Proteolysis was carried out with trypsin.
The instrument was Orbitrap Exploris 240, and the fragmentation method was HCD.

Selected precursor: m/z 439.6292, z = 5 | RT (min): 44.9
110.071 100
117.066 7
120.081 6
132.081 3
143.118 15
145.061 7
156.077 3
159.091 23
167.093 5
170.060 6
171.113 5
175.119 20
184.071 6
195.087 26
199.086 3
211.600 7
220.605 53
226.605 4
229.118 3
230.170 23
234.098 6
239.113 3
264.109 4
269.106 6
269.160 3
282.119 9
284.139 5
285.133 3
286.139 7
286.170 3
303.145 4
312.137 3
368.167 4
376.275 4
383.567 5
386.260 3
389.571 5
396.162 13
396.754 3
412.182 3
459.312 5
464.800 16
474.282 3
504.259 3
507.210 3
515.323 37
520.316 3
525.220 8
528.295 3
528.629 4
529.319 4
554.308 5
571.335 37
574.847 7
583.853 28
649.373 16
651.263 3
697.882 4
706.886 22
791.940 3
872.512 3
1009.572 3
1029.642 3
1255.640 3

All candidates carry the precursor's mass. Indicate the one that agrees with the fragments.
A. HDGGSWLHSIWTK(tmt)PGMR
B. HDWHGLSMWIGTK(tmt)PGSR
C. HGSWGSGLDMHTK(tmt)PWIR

C. A count of matched b and y ions gives 2 for A, 1 for B and 16 for C.

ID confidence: firm
Ion assignments:
175.119 y1
474.282 y3
571.335 y4
286.170 y4^2
464.800 y5^2
1029.642 y6
515.323 y6^2
583.853 y7^2
389.571 y7^3
649.373 y8^2
706.886 y9^2
791.940 y11^2
528.295 y11^3
195.087 b2
282.119 b3
525.220 b5
554.308 y4-17
574.847 y7-18^2
697.882 y9-18^2
264.109 b3-18
507.210 b5-18
651.263 b7-18
167.093 a2
117.066 int. GS-28
143.118 int. GL-28
145.061 int. GS
171.113 int. GL
229.118 int. LD
239.113 int. HT
269.106 int. MH
284.139 int. PW
286.139 int. GLD
459.312 int. TK(tmt)
110.071 imm(H)
159.091 imm(W)
230.170 cleaved tag
528.629 y11^3+i